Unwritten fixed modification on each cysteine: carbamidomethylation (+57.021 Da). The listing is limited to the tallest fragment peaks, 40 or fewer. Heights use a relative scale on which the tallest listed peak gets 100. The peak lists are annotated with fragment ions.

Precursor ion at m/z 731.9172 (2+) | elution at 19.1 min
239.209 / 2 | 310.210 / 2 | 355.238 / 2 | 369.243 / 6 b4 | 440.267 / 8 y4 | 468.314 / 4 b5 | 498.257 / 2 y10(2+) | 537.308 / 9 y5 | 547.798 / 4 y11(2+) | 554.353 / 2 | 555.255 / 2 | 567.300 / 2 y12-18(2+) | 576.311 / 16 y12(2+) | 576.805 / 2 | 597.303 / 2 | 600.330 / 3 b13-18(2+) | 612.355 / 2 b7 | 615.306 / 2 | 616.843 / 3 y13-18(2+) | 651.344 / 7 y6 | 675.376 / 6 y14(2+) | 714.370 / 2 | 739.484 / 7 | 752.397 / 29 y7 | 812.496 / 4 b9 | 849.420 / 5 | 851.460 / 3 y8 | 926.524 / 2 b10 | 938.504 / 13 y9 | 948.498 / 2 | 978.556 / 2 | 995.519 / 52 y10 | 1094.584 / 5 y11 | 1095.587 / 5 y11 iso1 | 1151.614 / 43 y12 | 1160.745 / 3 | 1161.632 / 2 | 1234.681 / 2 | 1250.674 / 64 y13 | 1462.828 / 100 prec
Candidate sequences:
- LVVGVGSVTNPHGVK, probability 99%
Modifications: none
Chemical formula: C65H111N19O19
Calculated mass: 1461.8304 Da
Bond coverage: 11 of 14
From protein: EF-hand domain-containing protein (PDIGIT_LOCUS15323, A0A9W4UTV9)
Location: 269-283
Observed mass: 1461.820 Da

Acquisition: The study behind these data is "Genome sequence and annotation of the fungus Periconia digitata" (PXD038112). The sample was taken from Periconia digitata. Recorded for this sample: strain: Y3 (CNCM I-4278); material: mycelium. enzyme=trypsin. Instrument used: timsTOF Pro.